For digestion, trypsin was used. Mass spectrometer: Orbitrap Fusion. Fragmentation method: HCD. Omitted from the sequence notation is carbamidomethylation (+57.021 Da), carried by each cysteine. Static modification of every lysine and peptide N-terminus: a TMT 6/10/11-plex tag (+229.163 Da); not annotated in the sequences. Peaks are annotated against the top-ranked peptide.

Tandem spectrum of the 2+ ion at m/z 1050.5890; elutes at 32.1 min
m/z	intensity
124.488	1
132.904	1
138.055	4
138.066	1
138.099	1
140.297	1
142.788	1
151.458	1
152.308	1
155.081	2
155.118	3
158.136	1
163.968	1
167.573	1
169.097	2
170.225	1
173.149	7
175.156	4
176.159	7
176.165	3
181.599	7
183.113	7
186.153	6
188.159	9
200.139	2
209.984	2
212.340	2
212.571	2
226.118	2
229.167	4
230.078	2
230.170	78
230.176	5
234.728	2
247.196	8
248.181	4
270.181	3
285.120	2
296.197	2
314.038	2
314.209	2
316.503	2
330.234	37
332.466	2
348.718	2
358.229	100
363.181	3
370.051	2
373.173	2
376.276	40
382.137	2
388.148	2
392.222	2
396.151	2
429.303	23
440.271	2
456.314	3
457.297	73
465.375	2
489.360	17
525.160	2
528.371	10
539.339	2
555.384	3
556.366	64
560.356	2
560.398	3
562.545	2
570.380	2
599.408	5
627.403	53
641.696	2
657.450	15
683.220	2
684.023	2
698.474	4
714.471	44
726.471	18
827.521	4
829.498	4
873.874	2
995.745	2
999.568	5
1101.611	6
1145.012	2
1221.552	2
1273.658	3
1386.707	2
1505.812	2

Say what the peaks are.
- b(1), 358.23
- intact tag, 230.17
- b(2), 457.30
- b(3), 556.37
- b(4), 627.40
- y(5), 714.47
- y(1), 376.28
- a(1), 330.23
- a(2), 429.30
- b(5), 726.47
- y(2), 489.36
- y(4), 657.45
- a(3), 528.37
- y(9), 1101.61
- b(8), 999.57
- a(4), 599.41
- y(6), 829.50
- b(6), 827.52
- a(5), 698.47
- y(3), 560.40
- y(11), 1273.66
- int(VVA), 270.18
- int(DGTN), 388.15
- int(GPA), 226.12
- int(VTGD), 373.17
- b(12), 1386.71
- int(ND), 230.08
- b(2)-17, 440.27
- int(GP), 155.08
- int(PA), 169.10
- b(3)-17, 539.34

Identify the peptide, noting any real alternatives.
QVVAVTGDGTNDGPALK
Conf.: 99%

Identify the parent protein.
Plasma membrane calcium-transporting ATPase 2 (Atp2b2, P11506), residues 813 to 829; number of other genes with the same peptide: 3.